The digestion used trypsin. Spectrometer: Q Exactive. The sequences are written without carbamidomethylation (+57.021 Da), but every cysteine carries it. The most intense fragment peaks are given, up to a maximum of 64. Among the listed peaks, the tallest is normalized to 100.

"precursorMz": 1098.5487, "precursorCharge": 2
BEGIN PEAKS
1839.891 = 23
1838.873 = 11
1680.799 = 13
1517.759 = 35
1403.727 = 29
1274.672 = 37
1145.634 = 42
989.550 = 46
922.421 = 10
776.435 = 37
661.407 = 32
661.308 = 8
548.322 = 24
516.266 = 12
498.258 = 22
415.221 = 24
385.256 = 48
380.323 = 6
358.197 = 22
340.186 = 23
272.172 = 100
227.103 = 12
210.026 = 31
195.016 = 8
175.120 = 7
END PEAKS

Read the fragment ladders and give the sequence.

The uncharged mass of the precursor at m/z 1098.5487 (2+) is 2195.083 Da.

y series, reading in from the C-terminus, initial value water plus a proton (19.018):
y1 175.120: +156.102 = R
y2 272.172: +97.052 = P
y3 385.256: +113.084 = L/I
y4 548.322: +163.066 = Y
y5 661.407: +113.085 = L/I
y6 776.435: +115.028 = D
y8 989.550: +213.115 = perhaps G + R, or N + V (order unknown)
y(n) 1145.634: +156.084 = perhaps R, or G + V (order unknown)
y(n) 1274.672: +129.038 = E
y(n) 1403.727: +129.055 = E
y(n) 1517.759: +114.032 = N
y(n) 1838.873: +321.114 = a gap (residues unknown)
Whole peptide (MH+) minus the last y ion: 357.22 = a gap (residues unknown)

Starting from a proton (1.007), the b series reads from the N-terminus:
b(n) 358.197: +357.190 = a gap (residues unknown)
b(n) 415.221: +57.024 = G
b(n) 516.266: +101.045 = T
b(n) 922.421: +406.155 = a gap (residues unknown)

From b 516.266, y 1517.759 and the neutral mass: 163.07 = Y

Sequence with mass gaps: [gap 357.190]GTYNEE[gap 156.084][gap 213.115]DLYLPR. Mass does not tell L from I, so L stands for either.

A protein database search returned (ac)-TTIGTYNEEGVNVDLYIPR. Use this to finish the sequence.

357.190 = (ac)-TTI (calculated 357.190)
156.084 = GV (calculated 156.090)
213.115 = NV (calculated 213.111)
Whole peptide: calculated 2195.075 Da, measured 2195.083.

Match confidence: 0.99
Ions assigned:
* 175.120 = y1 +R
* 272.172 = y2 +P
* 385.256 = y3 +I
* 548.322 = y4 +Y
* 661.407 = y5 +L
* 776.435 = y6 +D
* 989.550 = y8 +NV
* 1145.634 = y10 +GV
* 1274.672 = y11 +E
* 1403.727 = y12 +E
* 1517.759 = y13 +N
* 1680.799 = y14 +Y
* 1838.873 = y16 +GT
* 358.197 = b3 +(ac)-TTI
* 415.221 = b4 +G
* 516.266 = b5 +T
* 922.421 = b8 +YNE
* 227.103 = b2-18
* 340.186 = b3-18
* 498.258 = b5-18
* 661.308 = b6-18
* 1839.891 = y16+i